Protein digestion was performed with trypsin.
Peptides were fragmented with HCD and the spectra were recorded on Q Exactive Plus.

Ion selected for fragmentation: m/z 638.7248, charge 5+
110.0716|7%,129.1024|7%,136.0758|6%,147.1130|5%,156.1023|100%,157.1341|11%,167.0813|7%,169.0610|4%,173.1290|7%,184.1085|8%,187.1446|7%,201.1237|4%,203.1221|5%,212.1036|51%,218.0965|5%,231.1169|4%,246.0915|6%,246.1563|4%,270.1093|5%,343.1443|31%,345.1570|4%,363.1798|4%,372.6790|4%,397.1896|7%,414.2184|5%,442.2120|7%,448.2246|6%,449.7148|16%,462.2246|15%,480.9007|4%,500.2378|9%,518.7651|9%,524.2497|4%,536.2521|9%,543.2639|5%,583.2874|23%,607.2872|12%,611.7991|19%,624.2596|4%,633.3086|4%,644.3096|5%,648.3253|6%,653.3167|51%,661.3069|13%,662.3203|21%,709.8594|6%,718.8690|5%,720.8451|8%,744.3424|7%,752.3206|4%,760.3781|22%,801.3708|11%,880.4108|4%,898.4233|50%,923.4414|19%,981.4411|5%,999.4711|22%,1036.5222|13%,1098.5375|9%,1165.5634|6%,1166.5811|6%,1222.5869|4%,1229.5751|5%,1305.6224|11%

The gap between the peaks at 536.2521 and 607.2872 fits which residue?
Measured gap 71.0351 versus residue mass 71.0371: a match to alanine (A).

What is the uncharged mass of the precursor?
3188.588 Da, found by subtracting 1.00728 from the m/z and multiplying the difference by 5.

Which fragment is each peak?
y1 +K (147.1130), y4 +C(cam)TQ (536.2521), y5 +A (607.2872), y6 +H (744.3424), y6^2+ (372.6790), y7 +G (801.3708), y8 +P (898.4233), y8^2+ (449.7148), y9 +T (999.4711), y9^2+ (500.2378), y10 +V (1098.5375), y11 +M (1229.5751), y13^2+ +PN (720.8451), y13^3+ (480.9007), b5 (524.2497), b6 +H (661.3069), b7 +V (760.3781), b8 +Y (923.4414), b8^2+ (462.2246), b9 +L (1036.5222), b9^2+ (518.7651), b10 +E (1165.5634), b10^2+ (583.2874), b11 +G (1222.5869), b11^2+ (611.7991), b12^2+ +T (662.3203), b13^2+ +L (718.8690), y1-H2O (129.1024), y8-H2O (880.4108), b12-H2O (1305.6224), b12-H2O^2+ (653.3167), b13-H2O^2+ (709.8594), a2 (157.1341), a6 (633.3086), internal-LS-CO (173.1290), internal-PN-CO (184.1085), internal-LS (201.1237), internal-MV-CO (203.1221), internal-PN (212.1036), internal-NM-CO (218.0965), internal-MV (231.1169), internal-NM (246.0915), internal-PNM (343.1443), internal-PGHA (363.1798), internal-PNMV (442.2120), internal-K(lac)PNM (543.2639), internal-PGHAC(cam)T (624.2596), imm. H (110.0716), imm. Y (136.0758)

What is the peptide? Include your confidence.
ALSDHHVYLEGTLLK(lac)PNMVTPGHAC(cam)TQK
Match probability: 0.90
Lower-ranked matches: -

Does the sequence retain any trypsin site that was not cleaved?
No missed sites.

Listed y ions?
y1, y4, y5, y6, y7, y8, y9, y10, y11 and y13.

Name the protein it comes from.
Fructose-bisphosphate aldolase A (Aldoa, P05064), residues 216 to 243 (shared; other genes: 1).